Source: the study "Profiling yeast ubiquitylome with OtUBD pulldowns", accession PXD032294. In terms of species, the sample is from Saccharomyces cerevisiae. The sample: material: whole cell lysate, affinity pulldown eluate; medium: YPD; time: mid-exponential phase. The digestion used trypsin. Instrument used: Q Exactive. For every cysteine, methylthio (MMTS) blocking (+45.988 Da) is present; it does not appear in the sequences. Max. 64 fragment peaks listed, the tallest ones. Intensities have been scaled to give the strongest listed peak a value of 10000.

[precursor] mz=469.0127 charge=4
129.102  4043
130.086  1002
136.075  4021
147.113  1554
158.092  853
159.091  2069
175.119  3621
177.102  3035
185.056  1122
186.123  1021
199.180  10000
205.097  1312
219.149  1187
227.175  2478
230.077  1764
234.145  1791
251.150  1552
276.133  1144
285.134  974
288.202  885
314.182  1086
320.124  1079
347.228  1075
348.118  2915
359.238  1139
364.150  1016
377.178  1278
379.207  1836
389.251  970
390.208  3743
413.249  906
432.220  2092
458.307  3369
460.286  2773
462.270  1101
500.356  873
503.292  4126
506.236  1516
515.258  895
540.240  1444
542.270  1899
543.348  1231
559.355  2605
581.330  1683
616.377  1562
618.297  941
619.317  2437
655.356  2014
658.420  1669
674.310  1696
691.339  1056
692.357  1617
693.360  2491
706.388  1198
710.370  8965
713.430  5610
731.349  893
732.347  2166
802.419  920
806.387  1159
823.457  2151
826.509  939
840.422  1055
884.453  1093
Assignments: {"y1 +K": 147.113, "y2 +K(gg)": 389.251, "y3 +A": 460.286, "y4 +V": 559.355, "y5 +V": 658.420, "b2 +IH": 251.150, "b3 +Q": 379.207, "b4 +Y": 542.270, "b5 +L": 655.356, "b6 +F": 802.419, "y1-H2O": 129.102, "y1-NH3": 130.086, "immonium Y": 136.075}
Matches:
* IHQYLFQEGVVVAK(gg)K (prob. 90%)
Mods: a diglycine remnant of ubiquitin on K14; Bond coverage: 10 of 14; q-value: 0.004